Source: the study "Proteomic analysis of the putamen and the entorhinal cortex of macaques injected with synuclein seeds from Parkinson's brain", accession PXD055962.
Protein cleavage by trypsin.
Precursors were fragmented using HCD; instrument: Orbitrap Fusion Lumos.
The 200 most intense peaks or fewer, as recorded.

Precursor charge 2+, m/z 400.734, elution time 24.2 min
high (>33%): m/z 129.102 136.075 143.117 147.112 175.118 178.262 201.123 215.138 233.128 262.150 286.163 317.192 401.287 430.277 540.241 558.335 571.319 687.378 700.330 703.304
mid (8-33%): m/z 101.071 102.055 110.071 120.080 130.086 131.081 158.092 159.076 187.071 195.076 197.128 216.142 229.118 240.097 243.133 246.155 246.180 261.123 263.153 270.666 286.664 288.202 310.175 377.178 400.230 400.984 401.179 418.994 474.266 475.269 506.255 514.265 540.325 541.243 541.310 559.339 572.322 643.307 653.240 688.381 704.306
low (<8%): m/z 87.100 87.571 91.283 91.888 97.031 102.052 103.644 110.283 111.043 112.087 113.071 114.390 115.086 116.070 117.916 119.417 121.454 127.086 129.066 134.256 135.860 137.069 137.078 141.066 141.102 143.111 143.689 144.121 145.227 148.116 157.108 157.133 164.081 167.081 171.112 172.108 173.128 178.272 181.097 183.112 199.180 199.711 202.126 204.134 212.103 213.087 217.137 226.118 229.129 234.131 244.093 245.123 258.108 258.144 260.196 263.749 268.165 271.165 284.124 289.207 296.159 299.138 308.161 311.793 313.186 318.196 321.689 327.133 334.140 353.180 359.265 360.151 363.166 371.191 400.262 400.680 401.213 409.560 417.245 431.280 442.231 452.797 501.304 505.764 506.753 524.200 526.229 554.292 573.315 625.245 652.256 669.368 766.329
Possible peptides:
* LEQLAAR, probability 0.99
Modified residues: none | Bonds covered: 6 of 6 | Observed mass: 799.453 Da | Residues the ladder does not order: none
Annotation:
* 175.118 = y1
* 246.155 = y2
* 317.192 = y3
* 430.277 = y4
* 558.335 = y5
* 687.378 = y6
* 243.133 = b2
* 371.191 = b3
* 157.108 = y1-H2O
* 158.092 = y1-NH3
* 229.129 = y2-NH3
* 541.310 = y5-NH3
* 669.368 = y6-H2O
* 353.180 = b3-H2O
* 215.138 = a2
* 313.186 = int(QLA)
* 442.231 = int(EQLA)
* 101.071 = Q immonium
* 102.055 = E immonium
* 112.087 = R-NH3 immonium
* 216.142 = a2 isotope
* 318.196 = y3 isotope
* 431.280 = y4 isotope
* 559.339 = y5 isotope
* 688.381 = y6 isotope